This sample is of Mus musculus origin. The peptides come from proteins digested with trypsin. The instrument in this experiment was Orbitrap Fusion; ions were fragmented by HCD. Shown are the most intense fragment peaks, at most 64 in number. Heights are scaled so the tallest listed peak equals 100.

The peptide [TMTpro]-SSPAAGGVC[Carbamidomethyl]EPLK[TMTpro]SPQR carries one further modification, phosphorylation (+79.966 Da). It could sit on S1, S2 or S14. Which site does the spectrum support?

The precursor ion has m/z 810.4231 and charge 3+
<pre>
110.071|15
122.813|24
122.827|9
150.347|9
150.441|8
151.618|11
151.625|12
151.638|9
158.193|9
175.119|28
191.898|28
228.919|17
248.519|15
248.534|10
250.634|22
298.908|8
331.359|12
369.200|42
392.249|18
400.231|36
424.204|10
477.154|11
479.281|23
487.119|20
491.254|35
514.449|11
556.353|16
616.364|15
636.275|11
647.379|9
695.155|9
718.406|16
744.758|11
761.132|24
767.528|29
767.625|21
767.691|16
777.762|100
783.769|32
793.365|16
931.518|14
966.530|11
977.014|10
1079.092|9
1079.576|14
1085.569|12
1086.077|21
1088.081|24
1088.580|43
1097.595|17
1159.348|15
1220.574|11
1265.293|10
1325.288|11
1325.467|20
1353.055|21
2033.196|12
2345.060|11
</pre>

[TMTpro]-SSPAAGGVC[Carbamidomethyl]EPLK[TMTpro]S[Phospho]PQR, modified at S14. What is seen for b2+ at 479.281, b5+ at 718.406 and b8+ at 931.518 fits S14 and does not fit S2. Looking at b1+ at 392.249, b2+ at 479.281 and b5+ at 718.406, the match is with S14, not with S1.

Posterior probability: 99%
Fragment annotation:
* 175.119 = y1+
* 392.249 = b1+
* 400.231 = y3+
* 479.281 = b2+
* 556.353 = y7-H3PO4++
* 647.379 = b4+
* 718.406 = b5+
* 777.762 = prec-H3PO4+++
* 931.518 = b8+
* 966.530 = b14-H3PO4++
* 1079.092 = b16-H3PO4++
* 1220.574 = b10+